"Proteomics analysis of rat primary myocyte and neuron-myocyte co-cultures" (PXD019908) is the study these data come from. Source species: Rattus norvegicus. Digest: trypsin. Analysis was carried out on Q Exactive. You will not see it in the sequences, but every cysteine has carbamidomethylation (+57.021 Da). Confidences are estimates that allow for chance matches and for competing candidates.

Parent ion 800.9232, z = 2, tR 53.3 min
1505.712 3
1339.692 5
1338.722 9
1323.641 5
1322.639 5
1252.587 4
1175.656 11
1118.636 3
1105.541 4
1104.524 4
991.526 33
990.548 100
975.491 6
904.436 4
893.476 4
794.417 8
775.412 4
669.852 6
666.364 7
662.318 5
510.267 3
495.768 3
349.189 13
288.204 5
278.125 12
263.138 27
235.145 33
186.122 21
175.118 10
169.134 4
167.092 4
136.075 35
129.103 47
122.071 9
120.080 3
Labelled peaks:
175.118 y1 +R
510.267 y4 +AYT
666.364 y6 +GV
794.417 y7 +Q
893.476 y8 +V
990.548 y9 +P
495.768 y9++
1118.636 y10 +K
1175.656 y11 +G
1338.722 y12 +Y
669.852 y12++
263.138 b2 +YV
975.491 b9-NH3
235.145 a2
186.122 int. GK
349.189 int. YGK
136.075 imm(Y)
What it could be:
1. YVYGKPVQGVAYTR (high)
Mods: none | Molecular formula: C75H113N19O20 | Monoisotopic mass: 1599.8409 Da | Mass error: -5.7 ppm | Matched intensity: 65% | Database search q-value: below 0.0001